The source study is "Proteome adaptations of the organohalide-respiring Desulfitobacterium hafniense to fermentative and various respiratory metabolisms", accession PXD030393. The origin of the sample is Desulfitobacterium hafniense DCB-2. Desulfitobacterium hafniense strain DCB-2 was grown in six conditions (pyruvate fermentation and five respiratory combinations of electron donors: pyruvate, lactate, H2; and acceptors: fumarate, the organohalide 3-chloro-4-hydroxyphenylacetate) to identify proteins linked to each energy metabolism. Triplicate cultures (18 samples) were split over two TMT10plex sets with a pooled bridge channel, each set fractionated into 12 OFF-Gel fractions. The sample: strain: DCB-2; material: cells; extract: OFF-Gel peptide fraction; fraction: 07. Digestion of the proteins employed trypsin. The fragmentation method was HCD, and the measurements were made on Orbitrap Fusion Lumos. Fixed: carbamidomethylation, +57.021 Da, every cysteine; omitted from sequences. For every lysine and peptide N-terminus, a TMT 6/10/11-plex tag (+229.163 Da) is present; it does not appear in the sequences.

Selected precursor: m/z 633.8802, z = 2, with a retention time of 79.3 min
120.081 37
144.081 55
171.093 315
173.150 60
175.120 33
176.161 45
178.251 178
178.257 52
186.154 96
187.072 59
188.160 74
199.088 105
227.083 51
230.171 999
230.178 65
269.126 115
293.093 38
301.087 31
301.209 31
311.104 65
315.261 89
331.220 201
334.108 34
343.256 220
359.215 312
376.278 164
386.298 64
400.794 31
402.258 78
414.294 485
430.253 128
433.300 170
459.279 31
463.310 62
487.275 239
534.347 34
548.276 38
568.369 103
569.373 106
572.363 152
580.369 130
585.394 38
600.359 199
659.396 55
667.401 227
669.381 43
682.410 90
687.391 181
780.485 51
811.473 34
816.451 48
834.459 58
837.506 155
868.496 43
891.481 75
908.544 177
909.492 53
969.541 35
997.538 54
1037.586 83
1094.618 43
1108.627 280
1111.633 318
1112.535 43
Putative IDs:
1. EAGLSFGK | secure
PTMs: only the fixed ones; Calculated monoisotopic mass: 1265.7385 Da; Precursor error: +5.8 ppm; Share of listed intensity explained: 50%; Protein: Periplasmic binding protein (Dhaf_0343, B8G1N7); Species: Desulfitobacterium hafniense; Neutral mass: 1265.746 Da; Residues whose order the peaks leave open: none
Peak assignments: 120.081 F immonium, 230.171 cleaved tag, 331.220 a_1, 359.215 b_1, 376.278 y_1, 402.258 a_2, 430.253 b_2, 433.300 y_2, 459.279 a_3, 487.275 b_3, 572.363 a_4, 580.369 y_3, 600.359 b_4, 659.396 a_5, 667.401 y_4, 669.381 b_5-H2O, 687.391 b_5, 780.485 y_5, 816.451 b_6-H2O, 834.459 b_6, 837.506 y_6, 891.481 b_7, 908.544 y_7